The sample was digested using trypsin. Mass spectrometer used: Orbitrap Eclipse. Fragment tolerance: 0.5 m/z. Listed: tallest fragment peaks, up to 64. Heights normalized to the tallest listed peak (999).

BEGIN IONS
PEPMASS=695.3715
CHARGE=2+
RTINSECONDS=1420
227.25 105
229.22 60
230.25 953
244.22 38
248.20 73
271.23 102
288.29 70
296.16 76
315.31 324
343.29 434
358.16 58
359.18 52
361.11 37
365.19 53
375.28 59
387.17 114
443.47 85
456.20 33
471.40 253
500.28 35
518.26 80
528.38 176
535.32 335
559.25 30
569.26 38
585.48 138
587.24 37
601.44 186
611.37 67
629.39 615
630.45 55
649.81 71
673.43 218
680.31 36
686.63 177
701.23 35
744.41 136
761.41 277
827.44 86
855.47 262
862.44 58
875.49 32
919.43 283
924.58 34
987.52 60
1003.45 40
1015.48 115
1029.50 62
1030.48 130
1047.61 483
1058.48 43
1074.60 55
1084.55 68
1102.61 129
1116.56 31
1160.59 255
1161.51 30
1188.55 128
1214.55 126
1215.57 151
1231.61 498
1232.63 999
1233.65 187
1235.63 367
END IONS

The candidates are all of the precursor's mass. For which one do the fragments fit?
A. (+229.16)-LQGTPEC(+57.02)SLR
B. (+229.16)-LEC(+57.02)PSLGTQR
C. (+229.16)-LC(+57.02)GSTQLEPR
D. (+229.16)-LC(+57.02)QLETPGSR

Option A. The matched b and y ions number 15 for A, 3 for B, 3 for C and 4 for D.

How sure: very strong
Explained peaks:
y2: 288.29
y3: 375.28
y4: 535.32
y6: 761.41
y7: 862.44
y8: 919.43
y9: 1047.61
b1: 343.29
b2: 471.40
b3: 528.38
b4: 629.39
b6: 855.47
b7: 1015.48
b8: 1102.61
b9: 1215.57
y2-NH3: 271.23
y3-NH3: 358.16
y4-NH3: 518.26
y6-NH3: 744.41
y9-H2O: 1029.50
y9-NH3: 1030.48
b4-H2O: 611.37
b8-H2O: 1084.55
a1: 315.31
a2: 443.47
a3: 500.28
a4: 601.44
a7: 987.52
a8: 1074.60
parent-H2O 2+: 686.63
b4 13C: 630.45